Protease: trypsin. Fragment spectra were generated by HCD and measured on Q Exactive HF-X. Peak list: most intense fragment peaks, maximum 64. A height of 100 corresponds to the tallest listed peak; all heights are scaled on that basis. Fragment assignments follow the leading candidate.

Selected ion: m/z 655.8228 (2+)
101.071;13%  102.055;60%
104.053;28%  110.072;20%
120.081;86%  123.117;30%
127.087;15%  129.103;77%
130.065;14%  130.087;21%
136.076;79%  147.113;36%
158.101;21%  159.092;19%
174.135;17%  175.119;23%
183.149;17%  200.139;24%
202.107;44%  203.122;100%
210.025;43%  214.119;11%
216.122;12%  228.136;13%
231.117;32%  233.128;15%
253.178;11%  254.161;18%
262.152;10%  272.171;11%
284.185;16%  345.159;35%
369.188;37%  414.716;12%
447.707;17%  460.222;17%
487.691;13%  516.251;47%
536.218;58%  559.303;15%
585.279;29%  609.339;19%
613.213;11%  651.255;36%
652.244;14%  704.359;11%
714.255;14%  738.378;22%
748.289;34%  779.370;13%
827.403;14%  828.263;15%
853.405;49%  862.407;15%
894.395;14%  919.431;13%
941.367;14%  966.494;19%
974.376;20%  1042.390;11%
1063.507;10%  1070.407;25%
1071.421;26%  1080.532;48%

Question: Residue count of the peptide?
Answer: 11 residues in total.

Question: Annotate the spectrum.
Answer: 102.055 = imm(E) | 104.053 = imm(M) | 120.081 = imm(F) | 175.119 = y1 | 203.122 = a2 | 231.117 = b2 | 262.152 = y2 | 345.159 = b3 | 609.339 = y5 | 738.378 = y6 | 853.405 = y7 | 966.494 = y8 | 1063.507 = y9-NH3 | 1080.532 = y9

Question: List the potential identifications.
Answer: MVNLDESFISR
Probability: 99%

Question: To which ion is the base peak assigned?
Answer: What appears at m/z 203.122 is a2, namely the first 2 residues (MV), charge 1+, minus CO.